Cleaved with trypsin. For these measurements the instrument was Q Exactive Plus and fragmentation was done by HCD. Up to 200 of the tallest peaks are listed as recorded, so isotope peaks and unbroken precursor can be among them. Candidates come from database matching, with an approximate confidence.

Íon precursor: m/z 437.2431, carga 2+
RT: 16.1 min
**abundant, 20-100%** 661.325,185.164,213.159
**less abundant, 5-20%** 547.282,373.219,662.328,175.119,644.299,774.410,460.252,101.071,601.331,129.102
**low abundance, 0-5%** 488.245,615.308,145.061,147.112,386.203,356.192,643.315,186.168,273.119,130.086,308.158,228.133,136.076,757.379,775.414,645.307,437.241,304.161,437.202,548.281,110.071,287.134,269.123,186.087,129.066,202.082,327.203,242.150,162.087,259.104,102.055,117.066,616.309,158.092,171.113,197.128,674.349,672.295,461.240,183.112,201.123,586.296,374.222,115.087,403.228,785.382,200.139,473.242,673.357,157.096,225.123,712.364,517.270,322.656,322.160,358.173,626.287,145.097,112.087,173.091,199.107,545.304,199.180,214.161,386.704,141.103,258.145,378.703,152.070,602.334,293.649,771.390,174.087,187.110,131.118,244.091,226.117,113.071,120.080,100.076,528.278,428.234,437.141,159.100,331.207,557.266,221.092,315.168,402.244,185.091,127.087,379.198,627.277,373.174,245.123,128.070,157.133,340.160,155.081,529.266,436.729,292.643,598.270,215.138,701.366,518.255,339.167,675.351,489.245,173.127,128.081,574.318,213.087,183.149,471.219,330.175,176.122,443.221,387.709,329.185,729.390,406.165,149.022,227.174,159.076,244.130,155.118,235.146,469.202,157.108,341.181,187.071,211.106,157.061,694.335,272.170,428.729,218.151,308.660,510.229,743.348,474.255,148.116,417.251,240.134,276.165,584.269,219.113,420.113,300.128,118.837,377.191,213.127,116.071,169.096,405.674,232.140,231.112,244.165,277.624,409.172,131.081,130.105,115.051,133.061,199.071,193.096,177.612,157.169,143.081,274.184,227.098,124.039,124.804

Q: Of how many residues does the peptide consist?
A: Residues: 8.

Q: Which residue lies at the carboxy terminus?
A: That is arginine (R).

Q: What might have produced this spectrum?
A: VINSGVER
Assignment confidence: near certain, 99%

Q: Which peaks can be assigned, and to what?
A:
- 175.119: y1 +R
- 304.161: y2 +E
- 403.228: y3 +V
- 460.252: y4 +G
- 547.282: y5 +S
- 661.325: y6 +N
- 774.410: y7 +I
- 213.159: b2 +VI
- 327.203: b3 +N
- 157.108: y1-18
- 158.092: y1-17
- 287.134: y2-17
- 386.203: y3-17
- 443.221: y4-17
- 529.266: y5-18
- 643.315: y6-18
- 644.299: y6-17
- 322.160: y6-18^2+
- 322.656: y6-17^2+
- 757.379: y7-17
- 378.703: y7-18^2+
- 379.198: y7-17^2+
- 185.164: a2
- 428.234: precursor-18^2+
- 428.729: precursor-17^2+
- 437.241: precursor^2+
- 117.066: internal SG-28
- 129.102: internal GV-28
- 145.061: internal SG
- 157.096: internal GV
- 174.087: internal NS-28
- 200.139: internal IN-28
- 202.082: internal NS
- 226.117: internal SGV-18
- 228.133: internal IN
- 244.130: internal SGV
- 259.104: internal NSG
- 315.168: internal INS
- 358.173: internal NSGV
- 373.174: internal SGVE
- 102.055: imm. E
- 112.087: imm. R-17
- 130.105: internal GV-28 isotope
- 176.122: y1 isotope
- 186.168: a2 isotope
- 214.161: b2 isotope
- 548.281: y5 isotope
- 645.307: y6-17 isotope
- 662.328: y6 isotope
- 775.414: y7 isotope

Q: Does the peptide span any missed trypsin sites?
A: Missed sites: 0.